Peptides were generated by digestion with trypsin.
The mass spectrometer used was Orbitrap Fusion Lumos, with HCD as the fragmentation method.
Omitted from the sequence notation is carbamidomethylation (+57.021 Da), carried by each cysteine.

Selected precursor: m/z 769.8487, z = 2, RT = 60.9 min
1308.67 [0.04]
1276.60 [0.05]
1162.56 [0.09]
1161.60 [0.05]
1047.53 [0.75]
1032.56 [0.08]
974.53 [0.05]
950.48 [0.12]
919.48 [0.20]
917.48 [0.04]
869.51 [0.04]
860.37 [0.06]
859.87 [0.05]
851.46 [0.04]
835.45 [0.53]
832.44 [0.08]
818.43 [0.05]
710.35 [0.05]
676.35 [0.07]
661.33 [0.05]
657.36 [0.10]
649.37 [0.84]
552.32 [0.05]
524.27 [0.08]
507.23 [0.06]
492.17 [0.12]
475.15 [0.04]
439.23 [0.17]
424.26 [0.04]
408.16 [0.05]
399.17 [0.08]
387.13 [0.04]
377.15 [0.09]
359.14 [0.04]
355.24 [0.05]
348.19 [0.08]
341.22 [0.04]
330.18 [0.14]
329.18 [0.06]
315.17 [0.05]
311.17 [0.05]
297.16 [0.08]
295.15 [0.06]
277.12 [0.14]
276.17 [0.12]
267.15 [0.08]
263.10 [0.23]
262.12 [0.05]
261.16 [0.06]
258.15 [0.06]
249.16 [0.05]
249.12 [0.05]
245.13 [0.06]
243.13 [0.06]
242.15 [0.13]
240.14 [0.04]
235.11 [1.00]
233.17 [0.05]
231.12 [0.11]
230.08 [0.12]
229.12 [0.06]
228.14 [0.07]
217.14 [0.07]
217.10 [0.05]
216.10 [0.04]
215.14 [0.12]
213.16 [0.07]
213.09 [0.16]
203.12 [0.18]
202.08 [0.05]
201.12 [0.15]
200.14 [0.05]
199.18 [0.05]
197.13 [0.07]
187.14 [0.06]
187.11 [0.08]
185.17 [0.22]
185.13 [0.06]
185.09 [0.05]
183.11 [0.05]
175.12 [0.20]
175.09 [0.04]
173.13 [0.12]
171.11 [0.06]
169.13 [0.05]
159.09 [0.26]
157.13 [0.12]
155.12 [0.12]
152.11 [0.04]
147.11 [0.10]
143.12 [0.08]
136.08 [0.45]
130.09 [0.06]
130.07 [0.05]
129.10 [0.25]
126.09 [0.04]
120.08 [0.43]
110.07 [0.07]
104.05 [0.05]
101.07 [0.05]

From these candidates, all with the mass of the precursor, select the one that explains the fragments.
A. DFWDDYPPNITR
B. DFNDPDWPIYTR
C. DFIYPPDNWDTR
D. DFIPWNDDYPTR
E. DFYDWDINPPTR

Which one? B, DFNDPDWPIYTR. Count of matched b and y ions: 4 for A, 14 for B, 4 for C, 4 for D and 4 for E.

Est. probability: 99%
Assignments: F immonium 120.08, Y immonium 136.08, W immonium 159.09, y1 175.12, int DP-CO 185.09, int ND-CO 202.08, int DP 213.09, int ND 230.08, a2 235.11, int FN 262.12, b2 263.10, y2 276.17, b3-H2O 359.14, b3 377.15, int PDW 399.17, y3 439.23, b4-NH3 475.15, b4 492.17, y8²⁺ 524.27, y4 552.32, y5 649.37, y6 835.45, y7 950.48, y8 1047.53, y9 1162.56, y10 1276.60